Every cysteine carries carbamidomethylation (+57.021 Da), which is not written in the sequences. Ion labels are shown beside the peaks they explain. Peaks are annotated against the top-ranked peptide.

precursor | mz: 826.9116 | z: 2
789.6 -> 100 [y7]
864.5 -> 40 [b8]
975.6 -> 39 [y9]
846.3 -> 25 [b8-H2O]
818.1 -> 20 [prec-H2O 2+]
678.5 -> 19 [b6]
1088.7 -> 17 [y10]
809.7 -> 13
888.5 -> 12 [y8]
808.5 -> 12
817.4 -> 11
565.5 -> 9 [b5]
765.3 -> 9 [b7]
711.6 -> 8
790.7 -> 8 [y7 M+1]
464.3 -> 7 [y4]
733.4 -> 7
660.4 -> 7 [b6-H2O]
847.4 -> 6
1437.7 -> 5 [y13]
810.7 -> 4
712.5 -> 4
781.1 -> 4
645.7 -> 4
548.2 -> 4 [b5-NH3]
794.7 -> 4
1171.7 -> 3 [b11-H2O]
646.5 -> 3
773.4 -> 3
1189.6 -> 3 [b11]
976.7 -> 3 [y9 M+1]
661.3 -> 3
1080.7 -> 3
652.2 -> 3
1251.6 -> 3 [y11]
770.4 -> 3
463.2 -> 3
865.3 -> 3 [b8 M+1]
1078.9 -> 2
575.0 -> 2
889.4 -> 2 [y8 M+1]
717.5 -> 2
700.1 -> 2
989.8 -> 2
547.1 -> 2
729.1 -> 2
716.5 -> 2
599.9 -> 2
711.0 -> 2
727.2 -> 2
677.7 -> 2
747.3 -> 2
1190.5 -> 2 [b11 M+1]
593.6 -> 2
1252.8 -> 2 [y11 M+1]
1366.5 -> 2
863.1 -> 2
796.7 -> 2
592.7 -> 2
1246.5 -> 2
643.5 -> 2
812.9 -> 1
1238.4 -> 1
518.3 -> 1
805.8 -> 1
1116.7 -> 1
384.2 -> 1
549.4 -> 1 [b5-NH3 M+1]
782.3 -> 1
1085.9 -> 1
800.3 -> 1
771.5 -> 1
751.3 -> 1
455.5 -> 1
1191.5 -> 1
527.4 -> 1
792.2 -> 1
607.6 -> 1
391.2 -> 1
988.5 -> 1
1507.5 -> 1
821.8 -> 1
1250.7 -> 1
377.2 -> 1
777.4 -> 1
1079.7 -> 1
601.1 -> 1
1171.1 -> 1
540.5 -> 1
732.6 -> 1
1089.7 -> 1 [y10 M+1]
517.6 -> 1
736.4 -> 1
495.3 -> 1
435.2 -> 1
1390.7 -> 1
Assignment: SQADYISVPVEGPYK (prob. 0.99)
Modified residues: none; Precursor error: -0.4 ppm; Share of listed intensity explained: 66%; Bonds covered: 7 of 14; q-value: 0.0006; Measured neutral mass: 1651.809 Da; Stretches of unproven order: S1-Q2, A3-D4, P9-E11, G12-K15

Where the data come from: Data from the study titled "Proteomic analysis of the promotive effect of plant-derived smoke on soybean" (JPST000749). The sample: organism: Glycine max (soybean). The sample was digested using trypsin. Note that the instrument was LTQ Orbitrap. Fragment m/z values are accurate only to about 0.5.